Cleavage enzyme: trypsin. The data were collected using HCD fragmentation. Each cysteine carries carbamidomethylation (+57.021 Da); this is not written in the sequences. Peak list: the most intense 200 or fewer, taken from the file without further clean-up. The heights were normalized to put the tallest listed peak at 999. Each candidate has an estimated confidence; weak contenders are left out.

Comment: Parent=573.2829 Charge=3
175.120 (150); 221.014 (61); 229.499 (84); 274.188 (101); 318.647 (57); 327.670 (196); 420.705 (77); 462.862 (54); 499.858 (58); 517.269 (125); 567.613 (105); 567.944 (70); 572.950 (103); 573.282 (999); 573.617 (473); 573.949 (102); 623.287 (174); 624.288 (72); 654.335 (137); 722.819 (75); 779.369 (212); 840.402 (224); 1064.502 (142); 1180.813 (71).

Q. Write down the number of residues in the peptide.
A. Peptide length = 15 residues.

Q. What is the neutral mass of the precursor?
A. 1716.827 Da, obtained as 3 × (m/z − 1.00728).

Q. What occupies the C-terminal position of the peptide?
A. Arginine, symbol R.

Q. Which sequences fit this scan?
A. [-17.0265]-QRPEEVGVGEHNEVR
Estimated probability: 0.99

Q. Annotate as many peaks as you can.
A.
y1 175.120
y2 274.188
y5(2+) 327.670
y7(2+) 420.705
y4 517.269
precursor-NH3(3+) 567.613
precursor-NH3(3+) 13C 567.944
precursor(3+) 573.282
precursor(3+) 13C 573.617
precursor(3+) 13C2 573.949
b5 623.287
b5 13C 624.288
y5 654.335
b13(2+) 722.819
b7 779.369
y7 840.402
b10 1064.502

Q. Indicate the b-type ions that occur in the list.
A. b5, b7, b10 and b13.

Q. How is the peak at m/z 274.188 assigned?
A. What appears at m/z 274.188 is y2, namely the last 2 residues (VR), charge 1+.

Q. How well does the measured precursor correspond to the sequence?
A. Calculation gives m/z 573.2799, hence an error of +5.2 ppm.